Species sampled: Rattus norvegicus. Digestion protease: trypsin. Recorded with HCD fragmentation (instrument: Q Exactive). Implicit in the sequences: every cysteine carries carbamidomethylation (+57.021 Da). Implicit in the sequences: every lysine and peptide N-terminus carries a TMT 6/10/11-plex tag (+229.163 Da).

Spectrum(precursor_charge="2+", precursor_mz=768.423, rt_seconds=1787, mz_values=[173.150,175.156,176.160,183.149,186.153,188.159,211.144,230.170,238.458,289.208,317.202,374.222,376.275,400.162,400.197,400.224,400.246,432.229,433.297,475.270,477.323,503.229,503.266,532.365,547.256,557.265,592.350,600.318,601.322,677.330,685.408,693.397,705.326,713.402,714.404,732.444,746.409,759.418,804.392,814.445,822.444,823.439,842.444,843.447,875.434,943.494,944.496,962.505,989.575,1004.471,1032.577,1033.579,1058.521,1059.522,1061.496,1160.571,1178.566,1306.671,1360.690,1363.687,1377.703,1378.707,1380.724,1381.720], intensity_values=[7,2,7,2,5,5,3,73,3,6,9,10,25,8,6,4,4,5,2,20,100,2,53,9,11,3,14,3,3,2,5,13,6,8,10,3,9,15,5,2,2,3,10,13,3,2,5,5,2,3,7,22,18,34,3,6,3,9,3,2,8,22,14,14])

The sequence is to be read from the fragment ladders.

Taking the precursor at m/z 768.423 with its charge of 2+, we get a neutral mass of 1534.831 Da.

y series from the C-terminal end, starting value H2O + H+ (19.018):
y1 376.275: +357.257 = K(+229.16)
y? 532.365: +156.090 = a gap consistent with R, or G + V
y? 732.444: +200.079 = a gap consistent with A + E
y? 989.575: +257.131 = a gap consistent with A + W, or R + T
How far from the last y ion to MH+? 546.26 = a gap consistent with M + W, after taking off the terminal +229.16

b ions read from the N-terminal end; the starting point is a proton (1.007):
b1 317.202: +316.195 = S with the terminal +229.16
b2 432.229: +115.027 = D
b3 547.256: +115.027 = D
b5 705.326: +158.070 = a gap consistent with A + S, or G + T
b6 804.392: +99.066 = V
b7 875.434: +71.042 = A
b8 1004.471: +129.037 = E
b9 1061.496: +57.025 = G
b10 1160.571: +99.075 = V
MH+ - H2O - last b ion: 357.26 = K(+229.16)

Result: SDD<158.070>VAEGVK, incomplete where a mass is shown.

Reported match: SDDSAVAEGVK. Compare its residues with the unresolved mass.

SA weighs 158.069, for the gap of 158.070.
Calculated mass 1534.824 Da; observed 1534.831 Da.

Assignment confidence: very strong, 99%
Peak identities:
y1 376.275
y3 532.365
y5 732.444
y8 989.575
b1 317.202
b2 432.229
b3 547.256
b5 705.326
b6 804.392
b7 875.434
b8 1004.471
b9 1061.496
b10 1160.571
y10-H2O^2+ 601.322
a1 289.208
a5 677.330
parent-H2O^2+ 759.418
cleaved tag 230.170